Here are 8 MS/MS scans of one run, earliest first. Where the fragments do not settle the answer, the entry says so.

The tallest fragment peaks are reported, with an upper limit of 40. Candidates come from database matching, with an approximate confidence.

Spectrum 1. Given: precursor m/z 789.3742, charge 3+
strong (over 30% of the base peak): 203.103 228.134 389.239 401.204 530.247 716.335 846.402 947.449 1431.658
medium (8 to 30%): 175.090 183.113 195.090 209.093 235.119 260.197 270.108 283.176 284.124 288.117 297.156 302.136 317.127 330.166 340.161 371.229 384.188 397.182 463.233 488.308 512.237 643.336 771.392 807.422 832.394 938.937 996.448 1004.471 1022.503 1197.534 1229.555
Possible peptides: {"GVAMNPVEHPHGGGNHQHIGHPS": 0.90}
Peaks accounted for: 203.103 is y2 +PS | 340.161 is y3 +H | 397.182 is y4 +G | 1197.534 is y12 | 1431.658 is y14 +PH | 716.335 is y14^2 | 947.449 is y18^2 | 1004.471 is y19^2 +N | 228.134 is b3 +GVA | 938.937 is y18-NH3^2 | 317.127 is int AMN | 463.233 is int PVEH

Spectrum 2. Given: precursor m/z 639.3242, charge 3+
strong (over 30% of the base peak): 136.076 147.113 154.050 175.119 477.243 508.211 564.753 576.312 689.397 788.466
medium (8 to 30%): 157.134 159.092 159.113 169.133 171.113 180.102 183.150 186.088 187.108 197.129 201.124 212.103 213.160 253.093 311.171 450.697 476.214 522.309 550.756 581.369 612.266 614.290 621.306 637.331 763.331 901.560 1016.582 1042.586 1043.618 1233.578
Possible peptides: {"M(ox)DK(cm)SQVHDIVLVGGSTR": 0.70, "anything else": 0.30}
Peaks accounted for: 175.119 is y1 +R | 477.243 is y5 | 576.312 is y6 +V | 689.397 is y7 +L | 788.466 is y8 +V | 901.560 is y9 +I | 1016.582 is y10 +D | 763.331 is b6 | 450.697 is b7^2 +H | 508.211 is b8^2 +D | 564.753 is b9^2 +I | 614.290 is b10^2 +V | 213.160 is int IV | 253.093 is int HD

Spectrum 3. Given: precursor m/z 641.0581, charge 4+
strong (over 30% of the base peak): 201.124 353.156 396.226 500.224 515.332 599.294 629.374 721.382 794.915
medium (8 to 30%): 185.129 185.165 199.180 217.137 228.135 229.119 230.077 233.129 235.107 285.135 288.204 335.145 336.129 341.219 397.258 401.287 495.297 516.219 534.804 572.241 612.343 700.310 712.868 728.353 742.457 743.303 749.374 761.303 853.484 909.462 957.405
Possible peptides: unknown

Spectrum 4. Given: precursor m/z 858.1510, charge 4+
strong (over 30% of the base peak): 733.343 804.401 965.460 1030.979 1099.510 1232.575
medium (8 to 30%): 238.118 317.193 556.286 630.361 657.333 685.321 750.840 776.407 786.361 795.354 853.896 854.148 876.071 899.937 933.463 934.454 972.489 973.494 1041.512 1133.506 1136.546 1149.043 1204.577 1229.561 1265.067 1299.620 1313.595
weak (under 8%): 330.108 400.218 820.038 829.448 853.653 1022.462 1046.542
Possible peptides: unassigned

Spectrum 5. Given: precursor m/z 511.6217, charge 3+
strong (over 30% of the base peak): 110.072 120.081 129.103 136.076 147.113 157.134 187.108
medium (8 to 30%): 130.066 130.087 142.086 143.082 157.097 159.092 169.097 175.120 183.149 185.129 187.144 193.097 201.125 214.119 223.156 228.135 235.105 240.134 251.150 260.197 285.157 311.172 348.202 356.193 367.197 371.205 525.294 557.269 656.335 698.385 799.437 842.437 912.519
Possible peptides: {"SK(cm)PIHLTAFLGYK": 0.70, "anything else": 0.30}
Peaks accounted for: 147.113 is y1 +K | 367.197 is y3 +GY | 698.385 is y6 +AFL | 799.437 is y7 +T | 912.519 is y8 +L | 525.294 is y9^2 +H | 311.172 is b5^2 | 129.103 is y1-H2O | 130.087 is y1-NH3 | 348.202 is int PIH | 110.072 is H immonium | 120.081 is F immonium | 136.076 is Y immonium

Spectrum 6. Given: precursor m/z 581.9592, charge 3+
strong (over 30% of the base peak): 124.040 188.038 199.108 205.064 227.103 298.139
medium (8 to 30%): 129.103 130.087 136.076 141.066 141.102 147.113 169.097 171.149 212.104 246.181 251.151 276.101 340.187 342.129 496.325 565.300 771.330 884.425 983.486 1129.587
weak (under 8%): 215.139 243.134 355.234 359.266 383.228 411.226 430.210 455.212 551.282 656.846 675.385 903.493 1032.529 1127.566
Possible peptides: not identified

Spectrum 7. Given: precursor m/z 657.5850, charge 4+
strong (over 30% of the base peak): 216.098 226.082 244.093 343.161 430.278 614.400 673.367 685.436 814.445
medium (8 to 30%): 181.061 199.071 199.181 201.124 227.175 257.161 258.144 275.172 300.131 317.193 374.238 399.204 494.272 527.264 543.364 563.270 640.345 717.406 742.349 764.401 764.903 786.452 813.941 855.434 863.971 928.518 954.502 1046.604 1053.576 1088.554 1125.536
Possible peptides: {"LAAHTPGFSGADISNVC(cam)NEAALIAAR via the M+1 peak": 0.90}
Peaks accounted for: 317.193 is y3 +AAR | 430.278 is y4 +I | 543.364 is y5 +L | 614.400 is y6 +A | 685.436 is y7 +A | 928.518 is y9 +NE | 1088.554 is y10 +C(cam) | 494.272 is b5 | 1125.536 is b12 | 563.270 is b12^2 | 216.098 is int SGA | 244.093 is int GAD

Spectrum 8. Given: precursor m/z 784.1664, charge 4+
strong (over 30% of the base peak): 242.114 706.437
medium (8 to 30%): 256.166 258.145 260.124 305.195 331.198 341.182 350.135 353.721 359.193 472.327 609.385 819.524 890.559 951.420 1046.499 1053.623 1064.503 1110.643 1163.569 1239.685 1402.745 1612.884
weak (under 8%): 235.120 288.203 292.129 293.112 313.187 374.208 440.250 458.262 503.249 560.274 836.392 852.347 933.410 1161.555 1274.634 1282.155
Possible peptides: {"TTGVVLD(-h2o)SGDGVTHTVPIYEGYALPHAILR": 0.30, "TTGVVLDSGD(-h2o)GVTHTVPIYEGYALPHAILR": 0.30, "TTGVVLDS(-h2o)GDGVTHTVPIYEGYALPHAILR": 0.20, "anything else": 0.20}
Peaks accounted for for the first candidate: 288.203 is y2 +LR | 472.327 is y4 +AI | 609.385 is y5 +H | 305.195 is y5^2 | 706.437 is y6 +P | 353.721 is y6^2 | 819.524 is y7 +L | 890.559 is y8 +A | 1053.623 is y9 +Y | 1110.643 is y10 +G | 1239.685 is y11 +E | 1402.745 is y12 +Y | 1612.884 is y14 +PI | 1282.155 is y24^2 | 260.124 is b3 +TTG | 359.193 is b4 +V | 458.262 is b5 +V | 242.114 is b3-H2O | 341.182 is b4-H2O | 440.250 is b5-H2O | 331.198 is a4 | 235.120 is int PH | 256.166 is int GVV | 258.145 is int TGV | 292.129 is int GYA | 293.112 is int YE | 350.135 is int YEG | 374.208 is int PIY | 503.249 is int PIYE | 560.274 is int PIYEG

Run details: Species listed for the study: Caenorhabditis elegans and Homo sapiens. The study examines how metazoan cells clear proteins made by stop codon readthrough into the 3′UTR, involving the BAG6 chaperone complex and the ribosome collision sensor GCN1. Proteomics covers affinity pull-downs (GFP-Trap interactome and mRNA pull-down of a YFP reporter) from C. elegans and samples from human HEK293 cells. The sample was digested using trypsin. The instrument was Q Exactive HF, and the fragmentation method was HCD.